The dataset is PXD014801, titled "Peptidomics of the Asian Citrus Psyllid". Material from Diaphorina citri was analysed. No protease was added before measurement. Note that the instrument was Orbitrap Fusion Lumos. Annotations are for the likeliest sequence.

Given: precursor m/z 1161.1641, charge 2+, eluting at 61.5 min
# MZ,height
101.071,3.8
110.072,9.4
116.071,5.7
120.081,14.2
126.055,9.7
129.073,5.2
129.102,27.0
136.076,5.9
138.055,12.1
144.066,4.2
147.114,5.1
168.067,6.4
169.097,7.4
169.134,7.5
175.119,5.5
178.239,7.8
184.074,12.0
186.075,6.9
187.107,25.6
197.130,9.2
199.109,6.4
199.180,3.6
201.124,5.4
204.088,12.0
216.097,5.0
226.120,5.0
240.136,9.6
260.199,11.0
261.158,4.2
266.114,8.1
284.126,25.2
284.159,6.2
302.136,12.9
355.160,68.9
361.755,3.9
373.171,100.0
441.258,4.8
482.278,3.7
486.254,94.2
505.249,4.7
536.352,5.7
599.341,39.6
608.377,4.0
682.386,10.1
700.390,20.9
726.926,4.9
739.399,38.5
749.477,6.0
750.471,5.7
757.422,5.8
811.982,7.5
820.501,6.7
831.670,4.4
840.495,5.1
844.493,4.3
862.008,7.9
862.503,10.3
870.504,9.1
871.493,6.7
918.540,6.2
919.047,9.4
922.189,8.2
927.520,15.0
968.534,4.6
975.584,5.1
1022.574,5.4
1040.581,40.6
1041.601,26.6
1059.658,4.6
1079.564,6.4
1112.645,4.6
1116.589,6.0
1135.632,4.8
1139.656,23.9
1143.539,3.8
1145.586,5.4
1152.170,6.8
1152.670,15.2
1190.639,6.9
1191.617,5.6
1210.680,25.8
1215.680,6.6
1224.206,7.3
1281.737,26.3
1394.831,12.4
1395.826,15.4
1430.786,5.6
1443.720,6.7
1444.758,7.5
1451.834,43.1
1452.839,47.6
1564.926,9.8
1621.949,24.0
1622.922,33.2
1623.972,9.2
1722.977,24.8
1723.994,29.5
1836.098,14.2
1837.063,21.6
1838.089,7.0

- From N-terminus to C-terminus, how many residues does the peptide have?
  23 amino acid residues.

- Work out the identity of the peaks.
  - 373.171: b4
- 486.254: b5
- 355.160: b4-H2O
- 1452.839: y14 isotope
- 1451.834: y14
- 1040.581: b11
- 599.341: b6
- 739.399: b8-H2O
- 1723.994: y17 isotope
- 129.102: y1-H2O
- 1281.737: b14
- 1210.680: y11
- 284.126: b3-H2O
- 1722.977: y17
- 1621.949: y16
- 1139.656: y10
- 700.390: b7
- 1395.826: y13 isotope
- 1152.670: precursor-NH3++
- 927.520: b10
- 1836.098: y18
- 302.136: b3
- 1394.831: y13
- 260.199: y2
- 862.503: y17++ isotope
- 682.386: b7-H2O
- 1564.926: y15
- 919.047: y18++ isotope
- 870.504: b9
- 862.008: y17++
- 1152.170: precursor-H2O++
- 820.501: y7
- 918.540: y18++
- 749.477: y6
- 136.076: immonium Y
- 757.422: b8
- 536.352: y4
- 1022.574: b11-H2O
- 147.114: y1

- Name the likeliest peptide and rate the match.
  (ac)-ASTAILTGLGLAAVGYAGRYILK [99%]